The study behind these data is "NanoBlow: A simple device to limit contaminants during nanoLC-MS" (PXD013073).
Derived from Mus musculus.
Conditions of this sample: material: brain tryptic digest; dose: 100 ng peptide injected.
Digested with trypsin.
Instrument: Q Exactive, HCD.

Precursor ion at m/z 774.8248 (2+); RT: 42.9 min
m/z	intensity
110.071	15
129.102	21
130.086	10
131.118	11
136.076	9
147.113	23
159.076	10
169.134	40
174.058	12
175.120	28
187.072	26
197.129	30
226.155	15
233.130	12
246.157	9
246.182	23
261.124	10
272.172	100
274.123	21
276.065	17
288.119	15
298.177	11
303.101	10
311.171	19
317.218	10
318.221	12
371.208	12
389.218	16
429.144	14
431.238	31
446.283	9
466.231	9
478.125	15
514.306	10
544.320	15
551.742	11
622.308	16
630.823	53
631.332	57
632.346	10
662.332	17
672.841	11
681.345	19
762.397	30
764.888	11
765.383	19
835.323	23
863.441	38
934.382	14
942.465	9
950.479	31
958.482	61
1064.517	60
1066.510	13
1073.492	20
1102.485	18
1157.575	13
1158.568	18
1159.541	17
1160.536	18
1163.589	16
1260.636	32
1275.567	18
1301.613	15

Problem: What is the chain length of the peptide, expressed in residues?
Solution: The peptide is 13 residues long.

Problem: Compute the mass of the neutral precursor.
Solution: Neutral mass: 1547.635 Da; formula: (m/z − 1.00728) × 2.

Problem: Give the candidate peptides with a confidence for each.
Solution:
#1 [+42.0106]-MESGPAVC[+57.0215]C[+57.0215]QDPR, 0.99

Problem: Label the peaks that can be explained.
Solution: 174.06 = b1+; 175.12 = y1+; 272.17 = y2+; 303.10 = b2+; 429.14 = b4-H2O+; 551.74 = y9++; 835.32 = y6+; 934.38 = y7+; 1102.49 = y9+
Likely interfering peptide: GETPVNSTMSIGQAR, 2+, precursor 774.38. Ions: 187.07 = b2+; 246.16 = y2+; 288.12 = b3+; 431.24 = y4+; 544.32 = y5+; 762.40 = y7+; 863.44 = y8+; 950.48 = y9+; 1064.52 = y10+; 1163.59 = y11+; 1260.64 = y12+